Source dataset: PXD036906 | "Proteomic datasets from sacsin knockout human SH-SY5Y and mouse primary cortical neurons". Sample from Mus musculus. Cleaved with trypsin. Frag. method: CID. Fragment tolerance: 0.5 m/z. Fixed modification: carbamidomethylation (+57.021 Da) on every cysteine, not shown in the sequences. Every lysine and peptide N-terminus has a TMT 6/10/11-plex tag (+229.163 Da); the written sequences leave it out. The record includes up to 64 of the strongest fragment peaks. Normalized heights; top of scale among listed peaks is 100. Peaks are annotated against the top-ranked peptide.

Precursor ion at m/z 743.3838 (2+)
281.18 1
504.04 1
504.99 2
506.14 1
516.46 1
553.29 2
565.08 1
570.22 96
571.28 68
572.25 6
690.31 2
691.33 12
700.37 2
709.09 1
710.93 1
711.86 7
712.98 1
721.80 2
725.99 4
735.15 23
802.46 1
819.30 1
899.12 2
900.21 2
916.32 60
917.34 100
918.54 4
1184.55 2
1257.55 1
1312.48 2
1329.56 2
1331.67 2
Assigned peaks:
570.22 → y_5
700.37 → b_6
735.15 → p-NH3++
916.32 → b_8
Interpretation: GNNGGATDPAVQR
Confidence in the match: 0.90
Modifications: only the fixed ones
Calculated monoisotopic mass: 1484.7535 Da
Precursor mass error: -0.3 ppm
Neutral mass: 1484.753 Da
Stretches of unproven order: G1-A6, T7-D8, P9-R13